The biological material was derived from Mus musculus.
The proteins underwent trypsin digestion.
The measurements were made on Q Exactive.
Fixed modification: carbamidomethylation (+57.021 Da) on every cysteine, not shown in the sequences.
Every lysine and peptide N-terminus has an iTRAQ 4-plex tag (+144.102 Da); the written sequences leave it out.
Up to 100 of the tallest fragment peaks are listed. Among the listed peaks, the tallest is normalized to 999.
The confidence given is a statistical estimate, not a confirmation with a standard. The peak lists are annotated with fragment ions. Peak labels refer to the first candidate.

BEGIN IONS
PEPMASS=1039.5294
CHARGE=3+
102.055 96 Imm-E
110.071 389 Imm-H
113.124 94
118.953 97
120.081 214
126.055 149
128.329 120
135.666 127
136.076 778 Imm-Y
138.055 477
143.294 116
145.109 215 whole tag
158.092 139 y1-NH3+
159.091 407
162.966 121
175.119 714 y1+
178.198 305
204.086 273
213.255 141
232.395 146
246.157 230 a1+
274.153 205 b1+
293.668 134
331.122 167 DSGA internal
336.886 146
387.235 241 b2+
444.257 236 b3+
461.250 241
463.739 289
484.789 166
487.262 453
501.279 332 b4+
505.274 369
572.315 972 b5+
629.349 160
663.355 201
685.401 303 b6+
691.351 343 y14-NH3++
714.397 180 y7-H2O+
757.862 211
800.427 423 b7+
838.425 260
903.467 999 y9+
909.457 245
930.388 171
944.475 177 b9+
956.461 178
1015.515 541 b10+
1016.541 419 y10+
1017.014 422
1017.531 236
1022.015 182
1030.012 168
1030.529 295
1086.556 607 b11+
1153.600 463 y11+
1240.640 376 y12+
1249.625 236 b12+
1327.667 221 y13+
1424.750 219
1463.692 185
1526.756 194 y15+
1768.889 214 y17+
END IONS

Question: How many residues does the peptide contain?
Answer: Number of residues: 30.

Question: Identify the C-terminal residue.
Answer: Arginine, R.

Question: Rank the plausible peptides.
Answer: ELGGAIDSGAAYVLEQASSHIGNSTQAAVR
Match probability: 0.99

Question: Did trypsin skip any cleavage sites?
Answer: Count: 0.